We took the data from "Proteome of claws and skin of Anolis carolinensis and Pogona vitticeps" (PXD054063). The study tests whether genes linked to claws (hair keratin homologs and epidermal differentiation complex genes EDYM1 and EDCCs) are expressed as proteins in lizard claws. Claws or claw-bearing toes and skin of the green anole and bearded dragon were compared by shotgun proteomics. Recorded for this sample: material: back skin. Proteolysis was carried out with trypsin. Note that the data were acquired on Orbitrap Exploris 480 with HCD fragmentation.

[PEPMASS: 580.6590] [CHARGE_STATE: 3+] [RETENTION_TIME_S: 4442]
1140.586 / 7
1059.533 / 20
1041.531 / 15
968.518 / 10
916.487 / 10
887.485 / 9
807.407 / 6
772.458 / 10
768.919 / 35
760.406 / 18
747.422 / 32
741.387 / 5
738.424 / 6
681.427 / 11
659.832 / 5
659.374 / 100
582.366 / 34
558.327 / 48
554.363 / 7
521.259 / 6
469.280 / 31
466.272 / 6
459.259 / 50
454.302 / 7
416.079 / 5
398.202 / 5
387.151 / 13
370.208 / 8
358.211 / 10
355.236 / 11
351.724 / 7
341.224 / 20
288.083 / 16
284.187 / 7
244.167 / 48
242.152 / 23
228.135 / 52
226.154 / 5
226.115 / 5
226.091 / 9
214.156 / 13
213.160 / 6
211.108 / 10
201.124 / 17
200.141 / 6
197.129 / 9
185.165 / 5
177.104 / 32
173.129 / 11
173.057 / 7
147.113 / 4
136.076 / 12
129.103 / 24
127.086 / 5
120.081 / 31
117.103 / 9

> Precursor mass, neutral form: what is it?
(m/z − 1.00728) × 3 = 1738.955 Da.

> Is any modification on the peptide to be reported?
None to report.

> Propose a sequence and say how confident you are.
VQIQIVGDDLTVTNPK (99%)

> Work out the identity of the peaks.
147.113 -> y(1), 244.167 -> y(2), 358.211 -> y(3), 459.259 -> y(4), 558.327 -> y(5), 659.374 -> y(6), 772.458 -> y(7), 887.485 -> y(8), 1059.533 -> y(10), 228.135 -> b(2), 341.224 -> b(3), 469.280 -> b(4), 582.366 -> b(5), 681.427 -> b(6), 968.518 -> b(9), 129.103 -> y(1)-H2O, 226.154 -> y(2)-H2O, 1041.531 -> y(10)-H2O, 521.259 -> y(10)-H2O 2+, 1140.586 -> y(11)-H2O, 211.108 -> b(2)-NH3, 200.141 -> a(2), 173.057 -> internal GD, 173.129 -> internal TV-CO, 185.165 -> internal IV-CO, 201.124 -> internal TV, 213.160 -> internal IV, 214.156 -> internal QI-CO, 242.152 -> internal QI, 288.083 -> internal GDD, 355.236 -> internal IQI, 370.208 -> internal QIQ, 387.151 -> internal VGDD, 454.302 -> internal IQIV

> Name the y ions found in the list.
y1, y2, y3, y4, y5, y6, y7, y8 and y10.

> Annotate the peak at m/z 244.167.
Assignment for m/z 244.167: y(2), i.e. the last 2 residues (PK), charge 1+.